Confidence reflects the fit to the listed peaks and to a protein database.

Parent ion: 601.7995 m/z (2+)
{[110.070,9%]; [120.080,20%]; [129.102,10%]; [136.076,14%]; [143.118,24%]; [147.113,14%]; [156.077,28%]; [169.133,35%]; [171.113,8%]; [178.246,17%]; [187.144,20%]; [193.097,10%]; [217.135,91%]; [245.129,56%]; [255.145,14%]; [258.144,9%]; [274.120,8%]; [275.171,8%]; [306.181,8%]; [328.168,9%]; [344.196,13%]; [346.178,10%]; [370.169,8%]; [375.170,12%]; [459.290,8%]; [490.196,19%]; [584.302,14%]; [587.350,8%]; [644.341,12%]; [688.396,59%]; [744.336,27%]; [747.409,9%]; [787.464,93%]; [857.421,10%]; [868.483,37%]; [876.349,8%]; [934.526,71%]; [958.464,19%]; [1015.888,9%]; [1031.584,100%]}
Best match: IMTIC[Carbamidomethyl]TIDVH (confident)
PTMs: carbamidomethylation on C5
Elemental formula: C51H87N13O16S2
Calculated mass: 1201.5835 Da
Explained intensity: 34%
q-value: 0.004
Precursor neutral mass: 1201.584 Da
Peptide ends: one end was not made by the enzyme
Identified fragments: 217.135 -> a2, 245.129 -> b2, 156.077 -> y1, 744.336 -> y6, 958.464 -> y8, 490.196 -> int C[Carbamidomethyl]TID, 255.145 -> y2, 584.302 -> y5, 375.170 -> int TIC[Carbamidomethyl], 857.421 -> y7, 346.178 -> b3, 110.070 -> Imm-H, 328.168 -> b3-18, 370.169 -> y3

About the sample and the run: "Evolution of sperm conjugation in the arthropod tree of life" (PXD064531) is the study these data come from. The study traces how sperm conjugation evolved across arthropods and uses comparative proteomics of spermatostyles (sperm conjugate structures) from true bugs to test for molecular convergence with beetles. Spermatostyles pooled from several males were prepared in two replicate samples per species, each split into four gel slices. Experimental condition: organism: Lepyronia quadrangularis; material: spermatostyles (pooled from several males); extract: SDS-PAGE gel slice, in-gel tryptic digest; fraction: gel slice 1. The protease used was trypsin. What were the spectra measured on? Orbitrap Fusion Lumos.